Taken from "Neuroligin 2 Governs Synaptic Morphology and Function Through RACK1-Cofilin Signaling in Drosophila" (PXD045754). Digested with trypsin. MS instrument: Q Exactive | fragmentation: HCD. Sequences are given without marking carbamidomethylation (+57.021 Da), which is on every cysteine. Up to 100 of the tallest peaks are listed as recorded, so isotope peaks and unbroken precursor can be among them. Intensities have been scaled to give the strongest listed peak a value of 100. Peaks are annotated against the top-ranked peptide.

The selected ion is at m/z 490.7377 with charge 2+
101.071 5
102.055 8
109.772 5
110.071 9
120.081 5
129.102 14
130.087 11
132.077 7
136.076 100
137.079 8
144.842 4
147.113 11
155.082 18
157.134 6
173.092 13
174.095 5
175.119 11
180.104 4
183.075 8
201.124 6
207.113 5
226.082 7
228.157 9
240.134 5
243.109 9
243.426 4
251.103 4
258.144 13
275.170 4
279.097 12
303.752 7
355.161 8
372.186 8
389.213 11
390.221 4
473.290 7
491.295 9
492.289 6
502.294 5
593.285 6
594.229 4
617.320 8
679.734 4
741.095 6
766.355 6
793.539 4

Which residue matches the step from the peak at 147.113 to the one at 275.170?
They sit 128.057 apart, and that matches glutamine (Q) (residue mass 128.059).

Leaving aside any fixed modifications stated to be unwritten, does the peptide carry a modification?
The answer is no.

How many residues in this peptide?
Length: 8 residues.

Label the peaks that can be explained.
136.076 imm(Y), 129.102 y1-H2O, 258.144 y2-NH3, 173.092 a2, 279.097 YD internal, 147.113 y1, 130.087 y1-NH3, 389.213 y3, 243.109 NQ internal, 617.320 y5, 102.055 a1, 137.079 imm(Y) 13C, 183.075 b2-H2O, 372.186 y3-NH3, 101.071 imm(Q), 502.294 y4, 275.170 y2, 251.103 YD-CO internal

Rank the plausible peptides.
EAYDINQK, firm

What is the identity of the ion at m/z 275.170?
Identity of m/z 275.170: y2 - the last 2 residues (QK), charge 1+.

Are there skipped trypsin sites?
Count: 0.

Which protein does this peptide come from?
Dynein heavy chain, cytoplasmic (Dhc64C, P37276), residues 3762 to 3769.

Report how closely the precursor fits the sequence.
Theoretical m/z = 490.7378, thus error = -0.2 ppm.